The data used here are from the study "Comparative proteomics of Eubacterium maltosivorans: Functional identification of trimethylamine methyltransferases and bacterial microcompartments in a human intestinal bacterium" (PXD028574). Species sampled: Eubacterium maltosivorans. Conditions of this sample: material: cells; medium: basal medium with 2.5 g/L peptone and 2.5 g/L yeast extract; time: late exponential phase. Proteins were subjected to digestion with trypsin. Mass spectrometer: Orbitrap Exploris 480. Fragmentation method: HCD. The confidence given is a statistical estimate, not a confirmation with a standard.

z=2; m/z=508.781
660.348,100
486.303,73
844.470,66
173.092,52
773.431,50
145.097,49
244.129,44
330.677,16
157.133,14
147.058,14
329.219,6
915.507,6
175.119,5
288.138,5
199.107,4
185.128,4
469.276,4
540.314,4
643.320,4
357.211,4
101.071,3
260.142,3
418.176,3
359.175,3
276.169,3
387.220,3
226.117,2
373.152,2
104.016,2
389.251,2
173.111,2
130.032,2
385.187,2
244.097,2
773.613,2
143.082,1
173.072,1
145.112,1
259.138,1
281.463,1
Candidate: TAAIC[Propionamide]PITR, 0.90
Modified residues: propionamide on C5
Elemental formula: C43H77N13O13S
Matched intensity: 92%
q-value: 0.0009
Source protein: 5,10-methylenetetrahydrofolate reductase (CPZ25_011930, A0A4P9C970)
Protein positions: 141-149
Protein's organism: Eubacterium maltosivorans
Measured neutral mass: 1015.547 Da
Order taken from the database: none
Peak annotations: int(AA) (143.082); a2+ (145.097); int(AI-CO) (157.133); b2+ (173.092); y1+ (175.119); int(AI) (185.128); b3-H2O+ (226.117); b3+ (244.129); y2-NH3+ (259.138); int(IC[Propionamide]-CO) (260.142); y2+ (276.169); int(IC[Propionamide]) (288.138); a4+ (329.219); y5++ (330.677); b4+ (357.211); int(AIC[Propionamide]) (359.175); int(IC[Propionamide]P) (385.187); y6++ (387.220); y3+ (389.251); y4-NH3+ (469.276); y4+ (486.303); y5-NH3+ (643.320); y5+ (660.348); y6+ (773.431); y7+ (844.470); y8+ (915.507)